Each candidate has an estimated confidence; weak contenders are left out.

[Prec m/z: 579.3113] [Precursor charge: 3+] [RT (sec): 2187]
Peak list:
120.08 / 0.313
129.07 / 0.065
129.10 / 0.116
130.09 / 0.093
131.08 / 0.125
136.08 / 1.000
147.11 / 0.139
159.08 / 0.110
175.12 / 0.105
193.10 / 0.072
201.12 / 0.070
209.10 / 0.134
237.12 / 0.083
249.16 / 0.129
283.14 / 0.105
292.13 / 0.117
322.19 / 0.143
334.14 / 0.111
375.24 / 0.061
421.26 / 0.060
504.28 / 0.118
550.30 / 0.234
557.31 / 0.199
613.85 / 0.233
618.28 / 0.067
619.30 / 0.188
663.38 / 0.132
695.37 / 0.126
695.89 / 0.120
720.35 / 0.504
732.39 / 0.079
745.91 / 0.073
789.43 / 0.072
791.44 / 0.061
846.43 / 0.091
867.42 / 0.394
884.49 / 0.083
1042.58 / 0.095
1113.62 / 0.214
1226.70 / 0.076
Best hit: ASSTYIATNRPWQIK
How sure: confident
Other possibilities: none found
Formula: C78H122N22O23
Intensity explained: 40%
Cleavages seen: 6 of 14
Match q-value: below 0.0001
Neutral mass: 1734.912 Da
Marked peaks:
129.10 → y1-H2O
130.09 → y1-NH3
131.08 → a2
136.08 → imm. Y
147.11 → y1
159.08 → b2
557.31 → y9++
613.85 → y10++
745.91 → y12++
789.43 → y13++
1042.58 → y8
1113.62 → y9
1226.70 → y10
Probably mixed in: AGYFTDESLR/2 at m/z 579.78, with b2 129.07, y1 175.12, b3 292.13, y3 375.24, y5 619.30, y6 720.35, y7 867.42

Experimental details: Apparently 1 µg total protein injected on a Q Exactive with a 12 cm column at room temperature; acetic acid may have been used in extraction. The digesting enzyme was trypsin. The data were collected using HCD fragmentation.